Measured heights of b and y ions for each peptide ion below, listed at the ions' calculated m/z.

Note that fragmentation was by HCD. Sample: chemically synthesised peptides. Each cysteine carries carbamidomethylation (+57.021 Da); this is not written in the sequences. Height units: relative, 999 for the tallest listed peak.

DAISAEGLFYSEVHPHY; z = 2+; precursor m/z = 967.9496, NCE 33
187.071	500	b2
300.155	539	b3
319.140	589	y2
387.187	280	b4
416.193	999	y3
458.225	230	b5
516.233	30	y8++
553.252	260	y4
587.267	110	b6
589.767	20	y9++
644.289	210	b7
646.309	20	y10++
652.320	160	y5
674.820	20	y11++
757.373	80	b8
774.859	10	y13++
781.363	100	y6
818.376	30	y14++
868.395	310	y7
904.441	20	b9
1031.458	310	y8
1178.526	330	y9
1291.611	50	y10
1348.632	130	y11

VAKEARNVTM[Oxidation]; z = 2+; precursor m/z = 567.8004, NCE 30
166.053	303	y1
171.113	136	b2
267.101	333	y2
299.208	61	b3
366.169	15	y3
428.250	136	b4
434.754	76	b8++
482.748	999	y8++
485.277	182	b9++
499.287	30	b5
518.266	620	y9++
636.313	76	y5
655.389	30	b6
707.350	318	y6
769.432	61	b7
836.393	545	y7
868.500	212	b8
964.488	212	y8
969.548	121	b9
1035.525	61	y9

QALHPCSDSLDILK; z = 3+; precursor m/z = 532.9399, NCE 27
147.113	180	y1
200.103	20	b2
260.197	190	y2
274.153	20	b5++
344.716	20	y6++
373.281	130	y3
450.246	70	b4
488.308	380	y4
547.299	90	b5
574.287	999	y10++
601.392	170	y5
612.769	20	b11++
642.816	110	y11++
688.424	350	y6
699.358	100	y12++
734.877	170	y13++
803.451	140	y7
890.483	220	y8
1050.514	90	y9
1147.566	200	y10

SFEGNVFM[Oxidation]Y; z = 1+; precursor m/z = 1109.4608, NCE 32
235.108	490	b2
329.117	999	y2
364.150	260	b3
476.185	759	y3
535.215	430	b5
634.283	989	b6
746.318	170	y6
781.352	220	b7

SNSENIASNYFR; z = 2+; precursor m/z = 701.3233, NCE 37
175.119	320	y1
202.082	320	b2
289.114	80	b3
322.187	90	y2
485.251	80	y3
599.294	110	y4
686.326	370	y5
757.363	999	y6
870.447	290	y7
984.490	400	y8
1113.532	140	y9
1200.564	180	y10

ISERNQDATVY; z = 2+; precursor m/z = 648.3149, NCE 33
182.081	554	y1
201.123	228	b2
281.150	358	y2
422.201	293	b7++
457.720	98	b8++
486.267	43	b4
508.244	98	b9++
600.310	54	b5
728.369	130	b6
843.396	727	b7
914.433	478	b8
966.464	33	y8
1015.480	999	b9
1095.506	43	y9
1114.549	174	b10
1182.539	76	y10

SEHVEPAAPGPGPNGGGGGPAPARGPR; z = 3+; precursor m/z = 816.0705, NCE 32
329.193	10	y3
354.141	360	b3
453.209	170	b4
582.252	220	b5
736.379	40	y17++
750.342	10	b7
764.890	20	y18++
813.416	330	y19++
821.379	40	b8
848.935	70	y20++
884.453	50	y21++
932.980	999	y22++
997.501	450	y23++
1047.035	210	y24++
1115.565	10	y25++

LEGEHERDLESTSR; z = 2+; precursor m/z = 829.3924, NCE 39
175.119	999	y1
243.134	210	b2
262.151	100	y2
300.155	90	b3
363.199	60	y3
450.231	480	y4
482.246	190	y8++
483.717	100	b8++
540.259	70	b9++
546.768	70	y9++
566.257	220	b5
579.273	200	y5
604.781	90	b10++
615.297	350	y10++
692.357	589	y6
695.299	60	b6
708.329	300	y12++
807.384	420	y7
966.428	350	b8
1208.554	80	b10

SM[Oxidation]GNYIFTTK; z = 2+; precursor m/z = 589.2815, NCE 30
147.113	140	y1
235.075	430	b2
248.160	210	y2
292.096	70	b3
349.208	360	y3
406.139	70	b4
496.277	480	y4
545.766	80	y9++
569.202	70	b5
609.361	250	y5
682.286	20	b6
772.424	200	y6
886.467	110	y7
943.488	999	y8

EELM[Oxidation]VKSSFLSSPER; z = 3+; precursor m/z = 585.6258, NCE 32
175.119	90	y1
201.111	60	y3++
244.627	30	y4++
259.092	70	b2
372.177	10	b3
401.214	230	y3
488.246	250	y4
569.299	50	y10++
575.278	999	y5
618.280	30	b5
618.833	30	y11++
688.362	250	y6
692.350	70	y12++
748.893	60	y13++
835.431	60	y7
920.439	10	b8
922.463	30	y8
1009.495	80	y9
1067.508	40	b9
1137.590	30	y10

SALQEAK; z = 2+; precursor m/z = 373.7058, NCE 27
147.113	100	y1
159.076	390	b2
218.150	170	y2
272.160	30	b3
294.671	150	y5++
330.190	40	y6++
347.193	170	y3
475.251	360	y4
588.335	999	y5
659.372	170	y6